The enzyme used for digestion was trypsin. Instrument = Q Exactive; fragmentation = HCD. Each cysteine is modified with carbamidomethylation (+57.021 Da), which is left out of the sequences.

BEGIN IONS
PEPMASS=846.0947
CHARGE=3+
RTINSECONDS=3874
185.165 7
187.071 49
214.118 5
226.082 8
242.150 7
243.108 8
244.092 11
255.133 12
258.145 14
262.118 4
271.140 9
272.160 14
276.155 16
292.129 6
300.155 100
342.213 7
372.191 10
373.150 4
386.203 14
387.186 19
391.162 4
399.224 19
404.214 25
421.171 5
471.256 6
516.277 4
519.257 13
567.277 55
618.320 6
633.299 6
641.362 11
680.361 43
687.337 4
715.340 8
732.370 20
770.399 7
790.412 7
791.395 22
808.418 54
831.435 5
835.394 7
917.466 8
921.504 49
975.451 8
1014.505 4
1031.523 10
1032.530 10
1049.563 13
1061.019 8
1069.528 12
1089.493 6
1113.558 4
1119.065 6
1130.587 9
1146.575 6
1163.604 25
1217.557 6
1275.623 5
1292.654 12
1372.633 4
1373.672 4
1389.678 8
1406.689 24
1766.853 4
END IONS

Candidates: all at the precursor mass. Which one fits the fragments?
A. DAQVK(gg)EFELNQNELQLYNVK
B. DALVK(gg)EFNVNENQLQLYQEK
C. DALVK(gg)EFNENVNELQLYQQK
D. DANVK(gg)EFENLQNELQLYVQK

DALVK(gg)EFNVNENQLQLYQEK, choice B. Ion types: b and y; matched: 1 for A, 22 for B, 15 for C and 1 for D.

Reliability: confident, 99%
Peaks accounted for: [(187.07, "b2"), (214.12, "int NV"), (226.08, "int NE-H2O"), (242.15, "int QL"), (243.11, "int NQ"), (244.09, "int NE"), (258.15, "y2-H2O"), (262.12, "int FN"), (272.16, "a3"), (276.16, "y2"), (292.13, "int YQ"), (300.16, "b3"), (342.21, "int VK(gg)"), (372.19, "int K(gg)E"), (373.15, "int EFN-H2O"), (386.20, "y3-H2O"), (387.19, "y3-NH3"), (391.16, "int EFN"), (399.22, "b4"), (404.21, "y3"), (421.17, "int YQE"), (471.26, "int VK(gg)E"), (516.28, "y8-H2O²⁺"), (519.26, "int K(gg)EF"), (567.28, "y4"), (618.32, "int VK(gg)EF"), (633.30, "int K(gg)EFN"), (641.36, "b5"), (680.36, "y5"), (687.34, "b11²⁺"), (770.40, "b6"), (790.41, "y6-H2O"), (791.40, "y6-NH3"), (808.42, "y6"), (917.47, "b7"), (921.50, "y7"), (1031.52, "b8"), (1032.53, "y8-NH3"), (1049.56, "y8"), (1061.02, "y16-NH3²⁺"), (1069.53, "y16²⁺"), (1113.56, "b9-NH3"), (1119.07, "y17²⁺"), (1130.59, "b9"), (1146.58, "y9-NH3"), (1163.60, "y9"), (1275.62, "y10-NH3"), (1292.65, "y10"), (1373.67, "b11"), (1406.69, "y11")]